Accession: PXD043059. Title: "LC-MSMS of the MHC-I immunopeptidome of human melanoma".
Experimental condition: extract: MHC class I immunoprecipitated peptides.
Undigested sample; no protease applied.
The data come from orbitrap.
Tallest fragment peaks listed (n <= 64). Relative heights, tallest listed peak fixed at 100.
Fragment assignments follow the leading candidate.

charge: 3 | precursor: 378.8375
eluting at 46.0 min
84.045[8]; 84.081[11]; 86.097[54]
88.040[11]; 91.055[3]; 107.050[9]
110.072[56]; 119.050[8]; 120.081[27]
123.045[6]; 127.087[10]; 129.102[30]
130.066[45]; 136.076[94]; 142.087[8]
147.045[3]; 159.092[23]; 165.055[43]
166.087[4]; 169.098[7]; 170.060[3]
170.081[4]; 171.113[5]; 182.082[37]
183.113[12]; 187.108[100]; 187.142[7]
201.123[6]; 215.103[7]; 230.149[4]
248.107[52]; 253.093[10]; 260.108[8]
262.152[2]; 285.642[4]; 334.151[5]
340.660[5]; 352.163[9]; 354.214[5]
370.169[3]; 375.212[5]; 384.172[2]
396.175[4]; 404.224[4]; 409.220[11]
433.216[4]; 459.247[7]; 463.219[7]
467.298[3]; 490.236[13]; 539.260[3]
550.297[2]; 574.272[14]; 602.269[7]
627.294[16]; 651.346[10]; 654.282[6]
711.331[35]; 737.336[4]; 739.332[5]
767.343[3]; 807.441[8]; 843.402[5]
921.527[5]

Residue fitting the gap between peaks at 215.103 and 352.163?
The gap is 137.060, which matches histidine (H), residue mass 137.059.

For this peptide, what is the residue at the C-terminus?
Tyrosine [Y].

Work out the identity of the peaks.
182.082 y1 +Y
215.103 b2 +DV
352.163 b3 +H
340.660 b6 2+ +DGR
767.343 b7 +S
384.172 b7 2+
334.151 b3-H2O
88.040 a1
187.108 a2
110.072 H immonium
136.076 Y immonium
159.092 W immonium

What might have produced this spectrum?
  DVHDGRSWY [0.99]

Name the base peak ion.
m/z 187.108, ion a2, the first 2 residues (DV), charge 1+, minus CO.

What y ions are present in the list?
y1.